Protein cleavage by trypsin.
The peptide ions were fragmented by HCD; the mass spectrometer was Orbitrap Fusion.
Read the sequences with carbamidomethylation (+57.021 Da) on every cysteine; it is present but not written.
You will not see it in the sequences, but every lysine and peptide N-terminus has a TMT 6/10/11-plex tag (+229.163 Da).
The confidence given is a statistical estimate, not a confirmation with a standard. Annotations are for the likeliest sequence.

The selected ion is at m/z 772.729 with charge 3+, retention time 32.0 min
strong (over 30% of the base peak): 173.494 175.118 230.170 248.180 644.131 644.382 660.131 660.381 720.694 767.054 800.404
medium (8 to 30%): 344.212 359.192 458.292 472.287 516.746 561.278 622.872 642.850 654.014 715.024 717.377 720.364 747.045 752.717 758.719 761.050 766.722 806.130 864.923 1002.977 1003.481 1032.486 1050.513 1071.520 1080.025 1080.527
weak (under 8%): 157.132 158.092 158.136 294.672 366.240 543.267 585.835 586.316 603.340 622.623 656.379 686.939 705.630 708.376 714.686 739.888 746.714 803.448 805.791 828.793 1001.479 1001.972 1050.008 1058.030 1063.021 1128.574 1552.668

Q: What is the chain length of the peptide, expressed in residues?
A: Peptide length = 15 residues.

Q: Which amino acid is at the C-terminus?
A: Residue: arginine (R).

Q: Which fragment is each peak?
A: 175.118: y1; 294.672: y4++; 717.377: y5; 359.192: y5++; 1032.486: y8; 516.746: y8++; 344.212: b1; 586.316: b3; 472.287: b4++; 642.850: b7++; 800.404: b10++; 864.923: b11++; 158.092: y1-NH3; 1063.021: b14-NH3++; 766.722: precursor-H2O+++; 767.054: precursor-NH3+++; 543.267: internal-EWAR; 230.170: intact tag

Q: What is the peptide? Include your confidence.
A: {"NQNKPEDEADEWARR": 0.99}

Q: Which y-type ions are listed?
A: y1, y4, y5 and y8.

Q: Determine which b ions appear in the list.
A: b1, b3, b4, b7, b10 and b11.

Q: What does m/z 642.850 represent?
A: m/z 642.850 represents b7++, namely the first 7 residues (NQNKPED), charge 2+.